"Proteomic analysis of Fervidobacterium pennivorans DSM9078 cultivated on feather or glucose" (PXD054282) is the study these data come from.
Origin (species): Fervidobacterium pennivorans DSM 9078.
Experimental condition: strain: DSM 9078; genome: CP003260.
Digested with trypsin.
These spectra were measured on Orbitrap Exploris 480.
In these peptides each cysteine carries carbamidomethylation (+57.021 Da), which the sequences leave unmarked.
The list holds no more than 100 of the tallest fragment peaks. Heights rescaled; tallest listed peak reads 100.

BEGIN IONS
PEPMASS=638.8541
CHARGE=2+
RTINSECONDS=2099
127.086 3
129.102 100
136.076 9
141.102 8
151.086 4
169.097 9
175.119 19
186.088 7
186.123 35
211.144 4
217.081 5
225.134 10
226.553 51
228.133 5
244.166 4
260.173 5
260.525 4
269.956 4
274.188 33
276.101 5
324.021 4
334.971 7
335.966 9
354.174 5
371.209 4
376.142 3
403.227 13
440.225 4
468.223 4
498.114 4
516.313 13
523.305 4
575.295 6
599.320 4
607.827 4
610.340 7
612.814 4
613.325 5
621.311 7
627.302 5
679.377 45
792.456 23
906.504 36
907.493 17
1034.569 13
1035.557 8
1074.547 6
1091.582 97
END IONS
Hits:
- GKGQNLYIEVR - 99%
Modifications: none
Formula: C56H93N17O17
Calculated monoisotopic mass: 1275.6935 Da
Intensity explained: 57%
Bond coverage: 10 of 10
Protein: Uncharacterized protein (Ferpe_1343, H9UD27)
Specificity: one end was not made by the enzyme
Residues the ladder does not order: none
Peak assignments: immonium Y = 136.076, b2-NH3 = 169.097, y1 = 175.119, int GQ = 186.088, b2 = 186.123, b3-H2O = 225.134, int NL = 228.133, y2 = 274.188, b4-NH3 = 354.174, b4 = 371.209, y3 = 403.227, b5-NH3 = 468.223, y4 = 516.313, y10++ = 610.340, y5 = 679.377, y6 = 792.456, y7 = 906.504, y8 = 1034.569, y9-NH3 = 1074.547, y9 = 1091.582